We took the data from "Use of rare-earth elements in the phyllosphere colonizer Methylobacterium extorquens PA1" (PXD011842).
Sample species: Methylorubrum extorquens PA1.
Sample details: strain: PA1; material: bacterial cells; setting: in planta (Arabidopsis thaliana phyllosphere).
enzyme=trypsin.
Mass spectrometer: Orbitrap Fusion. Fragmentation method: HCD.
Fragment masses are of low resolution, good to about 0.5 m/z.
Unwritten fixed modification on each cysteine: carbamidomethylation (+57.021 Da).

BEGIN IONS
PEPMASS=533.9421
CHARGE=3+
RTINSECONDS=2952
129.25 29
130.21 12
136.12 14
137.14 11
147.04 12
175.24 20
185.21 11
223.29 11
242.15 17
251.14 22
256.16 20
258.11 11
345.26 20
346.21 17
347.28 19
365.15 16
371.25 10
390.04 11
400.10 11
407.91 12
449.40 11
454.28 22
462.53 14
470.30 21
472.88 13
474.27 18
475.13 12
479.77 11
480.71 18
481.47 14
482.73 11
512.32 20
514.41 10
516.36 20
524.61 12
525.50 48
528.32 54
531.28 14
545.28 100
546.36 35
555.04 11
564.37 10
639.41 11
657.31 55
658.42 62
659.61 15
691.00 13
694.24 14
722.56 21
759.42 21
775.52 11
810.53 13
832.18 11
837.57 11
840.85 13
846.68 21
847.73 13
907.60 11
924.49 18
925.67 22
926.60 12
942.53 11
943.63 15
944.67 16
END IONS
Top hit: HINYEPSTLAEGLR
Estimated confidence: secure
Mass error: -0.5 ppm; Matched intensity: 41%; Bond coverage: 9 of 13; From protein: Catalase (katA, A0A1S1NVM4); Position in protein: 391-404; Taxon: Methylorubrum extorquens; Measured neutral mass: 1598.804 Da
Peak assignments: {"Imm-Y": 136.12, "y1": 175.24, "b2": 251.14, "y3": 345.26, "b3": 365.15, "y4": 474.27, "b4 or b9²⁺": 528.32, "y5": 545.28, "y5 iso1": 546.36, "b5": 657.31, "y6": 658.42, "y6 iso1": 659.61, "y7": 759.42, "b8-H2O": 924.49, "b8": 942.53, "y9": 943.63}